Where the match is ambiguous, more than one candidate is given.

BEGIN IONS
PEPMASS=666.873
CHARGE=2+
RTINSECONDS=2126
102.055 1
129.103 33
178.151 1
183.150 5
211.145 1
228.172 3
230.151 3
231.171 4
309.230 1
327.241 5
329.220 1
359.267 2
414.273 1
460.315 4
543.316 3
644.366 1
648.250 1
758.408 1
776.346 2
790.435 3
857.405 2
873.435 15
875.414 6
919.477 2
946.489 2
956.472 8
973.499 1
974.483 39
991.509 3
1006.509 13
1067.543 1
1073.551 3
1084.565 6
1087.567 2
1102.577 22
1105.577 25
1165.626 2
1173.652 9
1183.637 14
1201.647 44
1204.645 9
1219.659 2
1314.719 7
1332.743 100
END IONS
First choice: KVVSETNDTKVL (firm, 99%)
Monoisotopic mass: 1331.7296 Da
Bond coverage: 11 of 11
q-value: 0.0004
Protein match: Keratin, type I cytoskeletal 18 (KRT18, P05783)
Position in protein: 417-428
Observed mass: 1331.731 Da
Residues whose order the peaks leave open: none
Fragment matches: 231.171 -> y2; 359.267 -> y3; 460.315 -> y4; 790.435 -> y7; 919.477 -> y8; 1006.509 -> y9; 1105.577 -> y10; 1204.645 -> y11; 228.172 -> b2; 327.241 -> b3; 414.273 -> b4; 543.316 -> b5; 644.366 -> b6; 758.408 -> b7; 873.435 -> b8; 974.483 -> b9; 1102.577 -> b10; 1201.647 -> b11; 1087.567 -> y10-H2O; 211.145 -> b2-NH3; 309.230 -> b3-H2O; 956.472 -> b9-H2O; 1084.565 -> b10-H2O; 1183.637 -> b11-H2O; 946.489 -> a9; 1173.652 -> a11; 1332.743 -> p; 230.151 -> int TK; 329.220 -> int TKV; 102.055 -> imm E

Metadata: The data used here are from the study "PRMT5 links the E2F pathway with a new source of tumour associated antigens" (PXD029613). The sample material stems from Homo sapiens. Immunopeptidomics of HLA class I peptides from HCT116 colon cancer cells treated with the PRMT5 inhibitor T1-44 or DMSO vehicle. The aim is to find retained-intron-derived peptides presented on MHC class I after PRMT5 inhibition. Recorded for this sample: strain: HCT116; material: colon cancer cells. The analysis was done without digesting the sample with a protease. The spectra were recorded on Orbitrap Fusion Lumos.